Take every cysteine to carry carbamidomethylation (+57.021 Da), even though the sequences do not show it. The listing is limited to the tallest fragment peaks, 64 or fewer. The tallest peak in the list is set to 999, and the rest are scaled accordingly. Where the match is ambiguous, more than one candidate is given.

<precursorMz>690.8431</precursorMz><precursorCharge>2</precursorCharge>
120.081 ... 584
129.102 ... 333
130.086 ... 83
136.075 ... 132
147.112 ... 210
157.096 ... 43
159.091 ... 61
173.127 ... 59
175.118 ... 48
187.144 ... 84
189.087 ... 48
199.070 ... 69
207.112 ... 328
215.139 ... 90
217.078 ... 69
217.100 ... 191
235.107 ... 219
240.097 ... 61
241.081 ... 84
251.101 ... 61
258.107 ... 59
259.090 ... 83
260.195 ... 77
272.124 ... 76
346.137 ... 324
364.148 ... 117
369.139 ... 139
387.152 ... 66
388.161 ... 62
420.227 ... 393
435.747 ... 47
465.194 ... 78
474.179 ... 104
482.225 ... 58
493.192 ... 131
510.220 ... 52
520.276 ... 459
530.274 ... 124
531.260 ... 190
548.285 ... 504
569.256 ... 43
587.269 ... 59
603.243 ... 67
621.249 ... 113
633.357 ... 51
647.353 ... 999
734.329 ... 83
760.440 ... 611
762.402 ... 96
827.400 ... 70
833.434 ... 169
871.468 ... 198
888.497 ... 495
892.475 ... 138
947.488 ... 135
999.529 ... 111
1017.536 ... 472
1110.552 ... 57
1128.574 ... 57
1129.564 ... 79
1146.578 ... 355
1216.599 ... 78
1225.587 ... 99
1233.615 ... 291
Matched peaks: y5+ (647.353) | y6+ (760.440) | immonium F (120.081) | y4+ (548.285) | y7+ (888.497) | y8+ (1017.536) | y3+ (420.227) | y9+ (1146.578) | y1-H2O+ (129.102) | a2+ (207.112) | b3-H2O+ (346.137) | y10+ (1233.615) | b2+ (235.107) | y1+ (147.112) | y7-NH3+ (871.468) | y4-NH3+ (531.260) | int EEQ-H2O (369.139) | b4+ (493.192) | y4-H2O+ (530.274) | b3+ (364.148) | b5+ (621.249) | y8-H2O+ (999.529) | int SEEQ (474.179) | int EE-H2O (241.081) | y1-NH3+ (130.086) | int EE (259.090) | b6+ (734.329) | a4+ (465.194) | y2+ (260.195) | b5-H2O+ (603.243) | int EEQ (387.152) | int VQC (388.161) | int EQ-H2O (240.097) | int EQ (258.107) | y9-H2O+ (1128.574)
Best hit: FSEEQIVQCIK
Match confidence: secure, 99%
PTMs: only the fixed ones
Molecular formula: C60H97N15O20S
Precursor error: -2.8 ppm
Share of listed intensity explained: 75%
Bond coverage: 10 of 10
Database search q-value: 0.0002

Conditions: Protease used: trypsin. Acquired on LTQ Orbitrap Elite with HCD.